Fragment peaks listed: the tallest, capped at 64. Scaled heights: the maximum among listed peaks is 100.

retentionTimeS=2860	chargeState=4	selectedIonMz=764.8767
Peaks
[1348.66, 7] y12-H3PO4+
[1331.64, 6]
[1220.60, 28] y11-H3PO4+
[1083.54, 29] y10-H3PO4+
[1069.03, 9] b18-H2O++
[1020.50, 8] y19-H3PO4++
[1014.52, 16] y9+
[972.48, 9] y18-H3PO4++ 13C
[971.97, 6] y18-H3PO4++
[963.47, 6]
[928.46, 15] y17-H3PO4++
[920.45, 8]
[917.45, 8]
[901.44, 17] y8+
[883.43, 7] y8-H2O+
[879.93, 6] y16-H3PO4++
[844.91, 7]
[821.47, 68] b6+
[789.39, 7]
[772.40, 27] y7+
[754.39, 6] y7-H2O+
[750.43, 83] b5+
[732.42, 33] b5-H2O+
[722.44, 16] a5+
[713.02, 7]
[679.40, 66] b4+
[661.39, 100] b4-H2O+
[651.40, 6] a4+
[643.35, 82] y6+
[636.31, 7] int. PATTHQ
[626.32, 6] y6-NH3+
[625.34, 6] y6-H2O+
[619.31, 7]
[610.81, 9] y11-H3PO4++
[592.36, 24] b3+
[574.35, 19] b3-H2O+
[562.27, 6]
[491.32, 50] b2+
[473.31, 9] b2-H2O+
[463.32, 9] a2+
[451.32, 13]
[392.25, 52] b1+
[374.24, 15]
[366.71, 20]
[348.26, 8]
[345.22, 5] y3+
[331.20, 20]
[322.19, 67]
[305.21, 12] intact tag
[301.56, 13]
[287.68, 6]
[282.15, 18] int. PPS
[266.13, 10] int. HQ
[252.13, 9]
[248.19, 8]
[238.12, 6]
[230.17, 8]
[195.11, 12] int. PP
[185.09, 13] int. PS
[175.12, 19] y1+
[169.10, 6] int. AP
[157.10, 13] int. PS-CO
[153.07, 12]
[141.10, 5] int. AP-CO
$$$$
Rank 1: [TMTpro]-SVTSAAPPSPATTHQHS[Phospho]LEEPSNGIR as its M+1 isotope (confidence 99%)
Modifications: a TMTpro tag on the N-terminus and phosphorylation on S17; Molecular formula: C120[13C]7H205N36[15N]2O47P; Explained intensity: 78%; Bonds covered: 12 of 25; Protein: A-kinase anchor protein 5 (Akap5, D3YVF0); Residues: 254-279; Organism: Mus musculus; Precursor neutral mass: 3055.478 Da (M+1 peak); Order not fixed by the main ion series: P7-S17, P21-N23, G24-I25

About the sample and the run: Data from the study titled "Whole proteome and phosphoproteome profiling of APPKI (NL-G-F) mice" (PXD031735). The sample originates from Mus musculus. Brains lysed, digested, labeled with 16 TMT tags and pooled; basic pH RP fractionation, 95% phosphopeptide enrichment and 5% whole proteome; nano-LC 2.5 h (proteome) or 4 h (phospho) gradient on Q Exactive HF. Experimental condition: material: brain. Protein digestion was performed with trypsin. Spectra were recorded on Q Exactive HF using HCD fragmentation.